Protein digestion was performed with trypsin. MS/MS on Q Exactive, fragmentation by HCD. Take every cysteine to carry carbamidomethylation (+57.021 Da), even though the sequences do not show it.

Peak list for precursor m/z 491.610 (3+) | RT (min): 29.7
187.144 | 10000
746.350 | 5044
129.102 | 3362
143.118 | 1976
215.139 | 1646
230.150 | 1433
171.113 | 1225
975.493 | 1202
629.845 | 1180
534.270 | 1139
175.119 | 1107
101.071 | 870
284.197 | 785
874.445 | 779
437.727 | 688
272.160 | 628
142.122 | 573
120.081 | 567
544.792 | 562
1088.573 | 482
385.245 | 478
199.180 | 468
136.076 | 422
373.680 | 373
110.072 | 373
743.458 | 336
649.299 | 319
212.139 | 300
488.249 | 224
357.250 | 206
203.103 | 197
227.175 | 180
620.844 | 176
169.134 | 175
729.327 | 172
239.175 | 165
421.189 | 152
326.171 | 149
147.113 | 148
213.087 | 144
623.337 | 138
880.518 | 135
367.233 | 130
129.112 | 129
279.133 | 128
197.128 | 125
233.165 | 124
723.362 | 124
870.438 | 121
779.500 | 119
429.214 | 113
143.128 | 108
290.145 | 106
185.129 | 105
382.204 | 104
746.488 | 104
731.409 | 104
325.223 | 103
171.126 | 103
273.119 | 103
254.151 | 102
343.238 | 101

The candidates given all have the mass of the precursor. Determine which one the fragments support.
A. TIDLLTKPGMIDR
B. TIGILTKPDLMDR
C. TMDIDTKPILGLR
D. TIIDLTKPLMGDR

B fits best.

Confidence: 99%
Explained peaks: [(175.119, "y1"), (290.145, "y2"), (421.189, "y3"), (534.270, "y4"), (649.299, "y5"), (746.350, "y6"), (373.680, "y6(2+)"), (874.445, "y7"), (437.727, "y7(2+)"), (975.493, "y8"), (488.249, "y8(2+)"), (1088.573, "y9"), (544.792, "y9(2+)"), (629.845, "y11(2+)"), (215.139, "b2"), (272.160, "b3"), (385.245, "b4"), (273.119, "y2-NH3"), (729.327, "y6-NH3"), (429.214, "y7-NH3(2+)"), (620.844, "y11-H2O(2+)"), (197.128, "b2-H2O"), (254.151, "b3-H2O"), (367.233, "b4-H2O"), (187.144, "a2"), (357.250, "a4"), (143.118, "IG-CO internal"), (171.113, "IG internal"), (199.180, "IL-CO internal"), (212.139, "TK-H2O internal"), (213.087, "PD internal"), (227.175, "IL internal"), (230.150, "TK internal"), (284.197, "IGI internal"), (326.171, "PDL internal"), (129.112, "immonium R")]